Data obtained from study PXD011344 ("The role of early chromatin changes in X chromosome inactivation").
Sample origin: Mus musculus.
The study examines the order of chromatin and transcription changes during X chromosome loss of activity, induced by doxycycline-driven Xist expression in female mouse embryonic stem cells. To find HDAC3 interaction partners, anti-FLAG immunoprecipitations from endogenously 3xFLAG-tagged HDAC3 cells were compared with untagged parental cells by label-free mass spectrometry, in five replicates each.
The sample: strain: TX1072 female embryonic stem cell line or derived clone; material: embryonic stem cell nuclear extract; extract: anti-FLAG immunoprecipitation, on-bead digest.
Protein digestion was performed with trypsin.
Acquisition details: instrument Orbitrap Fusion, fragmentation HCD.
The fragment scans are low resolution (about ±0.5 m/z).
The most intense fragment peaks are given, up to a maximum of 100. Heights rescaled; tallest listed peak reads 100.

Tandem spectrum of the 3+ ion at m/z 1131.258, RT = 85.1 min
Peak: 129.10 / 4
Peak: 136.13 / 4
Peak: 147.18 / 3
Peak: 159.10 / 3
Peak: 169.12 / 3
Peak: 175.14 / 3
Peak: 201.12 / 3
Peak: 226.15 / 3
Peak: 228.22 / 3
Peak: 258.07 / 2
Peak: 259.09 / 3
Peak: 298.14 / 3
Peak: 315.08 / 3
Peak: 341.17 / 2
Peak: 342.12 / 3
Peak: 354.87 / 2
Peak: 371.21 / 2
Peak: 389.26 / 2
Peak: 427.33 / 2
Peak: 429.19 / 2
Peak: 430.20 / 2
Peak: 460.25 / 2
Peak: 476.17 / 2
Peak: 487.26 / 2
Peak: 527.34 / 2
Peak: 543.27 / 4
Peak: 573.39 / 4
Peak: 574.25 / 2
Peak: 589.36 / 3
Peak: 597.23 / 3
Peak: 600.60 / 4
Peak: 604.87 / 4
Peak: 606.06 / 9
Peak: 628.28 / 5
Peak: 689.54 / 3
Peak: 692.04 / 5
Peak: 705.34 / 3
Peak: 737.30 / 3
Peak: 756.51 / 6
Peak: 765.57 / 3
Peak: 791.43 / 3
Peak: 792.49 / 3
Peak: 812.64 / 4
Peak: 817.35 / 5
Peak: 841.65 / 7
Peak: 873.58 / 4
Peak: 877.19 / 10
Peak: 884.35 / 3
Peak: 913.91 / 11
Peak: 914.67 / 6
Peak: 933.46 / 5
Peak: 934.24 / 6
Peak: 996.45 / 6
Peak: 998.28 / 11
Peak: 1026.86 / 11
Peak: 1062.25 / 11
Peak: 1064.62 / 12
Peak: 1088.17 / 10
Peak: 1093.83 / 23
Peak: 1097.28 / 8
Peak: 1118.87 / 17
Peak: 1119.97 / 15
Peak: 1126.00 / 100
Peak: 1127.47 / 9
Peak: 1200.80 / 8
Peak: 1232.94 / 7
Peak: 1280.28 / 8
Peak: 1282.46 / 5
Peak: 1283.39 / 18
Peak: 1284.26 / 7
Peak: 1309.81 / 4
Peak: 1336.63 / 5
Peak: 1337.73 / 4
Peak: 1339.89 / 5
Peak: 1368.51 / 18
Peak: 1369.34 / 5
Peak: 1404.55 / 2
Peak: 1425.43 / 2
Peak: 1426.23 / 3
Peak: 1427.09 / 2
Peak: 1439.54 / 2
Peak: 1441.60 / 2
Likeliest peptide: ISNNNNGLTEVLKEIAGLEATPPVRGNETNAR (confidence 99%)
PTMs: none
Theoretical neutral mass: 3390.7492 Da
Share of listed intensity explained: 33%
Cleavages seen: 16 of 31
Source protein: Inactive tyrosine-protein kinase PEAK1 (Peak1, Q69Z38)
Taxon: Mus musculus
Measured neutral mass: 3390.752 Da
Assignments: y1 (175.14); b2 (201.12); b3-NH3 (298.14); b3 (315.08); b4 (429.19); b5 (543.27); y11++ (606.06); y16++ (841.65); y17++ (877.19); y18++ (933.46); y19++ (998.28); y29+++ (1026.86); y20++ (1062.25); y30+++ (1064.62); y31+++ (1093.83); y21++ (1118.87); y24++ (1283.39); y25++ (1339.89); y26++ (1368.51); y27++ (1425.43)